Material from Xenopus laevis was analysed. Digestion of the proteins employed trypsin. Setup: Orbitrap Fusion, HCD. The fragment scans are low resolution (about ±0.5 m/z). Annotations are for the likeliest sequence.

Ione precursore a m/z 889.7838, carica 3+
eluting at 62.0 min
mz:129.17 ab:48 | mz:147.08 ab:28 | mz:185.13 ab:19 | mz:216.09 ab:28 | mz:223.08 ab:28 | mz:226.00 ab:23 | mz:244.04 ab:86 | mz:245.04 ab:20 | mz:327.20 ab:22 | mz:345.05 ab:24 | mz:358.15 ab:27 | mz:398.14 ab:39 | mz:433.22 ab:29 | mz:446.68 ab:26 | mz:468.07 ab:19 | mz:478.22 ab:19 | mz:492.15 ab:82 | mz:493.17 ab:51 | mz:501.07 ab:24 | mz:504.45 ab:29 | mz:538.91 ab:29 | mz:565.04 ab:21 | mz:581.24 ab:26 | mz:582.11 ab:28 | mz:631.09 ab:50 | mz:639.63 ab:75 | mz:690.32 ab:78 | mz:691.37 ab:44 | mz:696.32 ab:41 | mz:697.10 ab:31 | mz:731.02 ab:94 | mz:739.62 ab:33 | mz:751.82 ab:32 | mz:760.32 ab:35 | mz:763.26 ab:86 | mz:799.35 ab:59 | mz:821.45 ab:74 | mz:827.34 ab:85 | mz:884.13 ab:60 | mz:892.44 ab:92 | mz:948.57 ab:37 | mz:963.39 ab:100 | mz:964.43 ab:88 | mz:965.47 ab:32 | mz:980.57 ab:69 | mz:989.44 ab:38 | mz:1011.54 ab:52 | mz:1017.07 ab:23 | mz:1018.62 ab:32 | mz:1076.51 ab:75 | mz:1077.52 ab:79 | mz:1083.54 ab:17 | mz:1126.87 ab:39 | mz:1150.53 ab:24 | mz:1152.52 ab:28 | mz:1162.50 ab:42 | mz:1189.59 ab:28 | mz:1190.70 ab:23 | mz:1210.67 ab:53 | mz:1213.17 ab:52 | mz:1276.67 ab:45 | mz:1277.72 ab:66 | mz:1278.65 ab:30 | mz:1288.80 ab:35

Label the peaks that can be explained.
147.08  y1
690.32  y6
821.45  y7
892.44  y8
446.68  y8²⁺
963.39  y9
1076.51  y10
538.91  y10²⁺
1189.59  y11
1276.67  y12
1083.54  y19²⁺
1126.87  y20²⁺
1162.50  y21²⁺
244.04  b2
345.05  b3
760.32  b7
1150.53  b10
696.32  b12²⁺
739.62  b13²⁺
989.44  b18²⁺
226.00  b2-H2O
398.14  b4-H2O
216.09  a2 or y3²⁺
884.13  p-H2O³⁺
691.37  y6 iso1
1190.70  y11 iso1

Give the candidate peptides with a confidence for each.
NETASKEDQFQLSLLAAMGTTQRK
Match probability: 99%

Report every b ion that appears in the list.
b2, b3, b7, b10, b12, b13 and b18.